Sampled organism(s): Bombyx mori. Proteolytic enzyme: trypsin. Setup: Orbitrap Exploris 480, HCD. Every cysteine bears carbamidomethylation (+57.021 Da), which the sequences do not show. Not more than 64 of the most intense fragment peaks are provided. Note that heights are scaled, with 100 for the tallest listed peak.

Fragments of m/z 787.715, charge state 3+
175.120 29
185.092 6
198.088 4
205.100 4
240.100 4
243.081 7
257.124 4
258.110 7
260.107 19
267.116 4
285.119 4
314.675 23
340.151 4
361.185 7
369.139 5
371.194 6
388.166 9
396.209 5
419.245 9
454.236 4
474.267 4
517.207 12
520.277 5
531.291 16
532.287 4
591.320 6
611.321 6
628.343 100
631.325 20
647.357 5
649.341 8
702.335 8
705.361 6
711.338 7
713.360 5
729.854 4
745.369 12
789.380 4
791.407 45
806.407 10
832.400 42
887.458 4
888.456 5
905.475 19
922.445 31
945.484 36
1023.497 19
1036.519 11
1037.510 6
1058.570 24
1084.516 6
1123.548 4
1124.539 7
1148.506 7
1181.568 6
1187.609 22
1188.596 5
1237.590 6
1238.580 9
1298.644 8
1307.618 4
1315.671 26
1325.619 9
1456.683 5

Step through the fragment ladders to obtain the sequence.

The precursor's neutral mass is 2360.123 Da, given m/z 787.715 and charge 3+.

Take water plus a proton (19.018) as the start and read the y series from the C-terminus:
y1 175.120: +156.102 = R
y ion 361.185: +186.065 = a mass that would fit W, or A + D, or E + G
y ion 474.267: +113.082 = L/I
y ion 531.291: +57.024 = G
y ion 628.343: +97.052 = P
y ion 791.407: +163.064 = Y
y ion 922.445: +131.038 = M
y ion 1023.497: +101.052 = T
y ion 1124.539: +101.042 = T
y ion 1181.568: +57.029 = G
y ion 1238.580: +57.012 = G
y ion 1325.619: +87.039 = S
MH+ - last y ion: 1035.51 = a gap that this step does not resolve

b ladder as read from the N-terminus, with a proton (1.007) as the base:
b ion 520.277: +519.270 = a gap that this step does not resolve
b ion 591.320: +71.043 = A
b ion 705.361: +114.041 = N
b ion 806.407: +101.046 = T
b ion 905.475: +99.068 = V
b ion 1036.519: +131.044 = M
b ion 1123.548: +87.029 = S
b ion 1237.590: +114.042 = tentatively N, or G + G

These singly charged ions give only part of the sequence: {519.270}ANTVMSGGTTMYPGL{186.065}R. Any L could be I.

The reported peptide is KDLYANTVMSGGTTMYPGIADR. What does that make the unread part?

KDLY accounts for the 519.270 gap (calc. 519.269).
AD accounts for the 186.065 gap (calc. 186.064).
Peptide mass: 2360.114 Da (calculated).

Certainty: 99%
Marked peaks: y_1 = 175.120, y_6(2+) = 314.675, y_3 = 361.185, y_7(2+) = 396.209, y_4 = 474.267, b_4 = 520.277, y_5 = 531.291, b_5 = 591.320, y_6-17 = 611.321, y_6 = 628.343, b_6 = 705.361, b_14-18(2+) = 711.338, b_7-17 = 789.380, y_7 = 791.407, b_7 = 806.407, b_8-18 = 887.458, b_8-17 = 888.456, b_8 = 905.475, y_8 = 922.445, y_9 = 1023.497, b_9 = 1036.519, b_10 = 1123.548, y_10 = 1124.539, y_11 = 1181.568, b_12 = 1237.590, y_12 = 1238.580, y_13-18 = 1307.618, y_13 = 1325.619
Probably mixed in: MQQELLSNPDMLR/2 at m/z 787.89, with b_2 = 260.107, b_3 = 388.166, y_3 = 419.245, b_4 = 517.207, y_5 = 631.325, y_6 = 745.369, y_7 = 832.400, y_8 = 945.484, y_9 = 1058.570, y_10 = 1187.609, y_11 = 1315.671